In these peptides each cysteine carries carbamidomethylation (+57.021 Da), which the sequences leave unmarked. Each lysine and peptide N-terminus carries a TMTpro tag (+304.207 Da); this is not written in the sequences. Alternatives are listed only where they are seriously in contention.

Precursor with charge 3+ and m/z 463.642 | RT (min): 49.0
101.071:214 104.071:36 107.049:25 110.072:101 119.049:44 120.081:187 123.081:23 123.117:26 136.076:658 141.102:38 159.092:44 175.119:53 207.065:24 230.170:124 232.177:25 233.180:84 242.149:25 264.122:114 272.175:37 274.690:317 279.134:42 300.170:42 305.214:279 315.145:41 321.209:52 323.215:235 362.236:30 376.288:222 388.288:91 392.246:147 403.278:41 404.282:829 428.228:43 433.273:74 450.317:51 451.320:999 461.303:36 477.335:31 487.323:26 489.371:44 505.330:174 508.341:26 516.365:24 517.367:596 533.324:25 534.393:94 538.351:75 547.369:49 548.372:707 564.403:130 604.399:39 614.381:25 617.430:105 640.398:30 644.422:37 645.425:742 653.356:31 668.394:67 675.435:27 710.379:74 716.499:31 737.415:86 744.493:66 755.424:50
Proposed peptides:
1. VIQVPPK: 99%
Modified residues: only the fixed ones; Share of listed intensity explained: 61%; Backbone bonds with an ion: 6 of 6; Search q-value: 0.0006; Neutral mass: 1387.904 Da
Peak labels: {"101.071": "imm(Q)", "242.149": "int(IQ)", "274.690": "y2++", "305.214": "whole tag", "323.215": "y3++", "376.288": "a1+", "404.282": "b1+", "451.320": "y1+", "489.371": "a2+", "517.367": "b2+", "548.372": "y2+", "617.430": "a3+", "645.425": "b3+", "716.499": "a4+", "744.493": "b4+"}

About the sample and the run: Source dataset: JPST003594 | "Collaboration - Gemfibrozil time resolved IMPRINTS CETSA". Biological source: Homo sapiens. Proteolysis: trypsin. Fragment spectra were generated by HCD and measured on Q Exactive.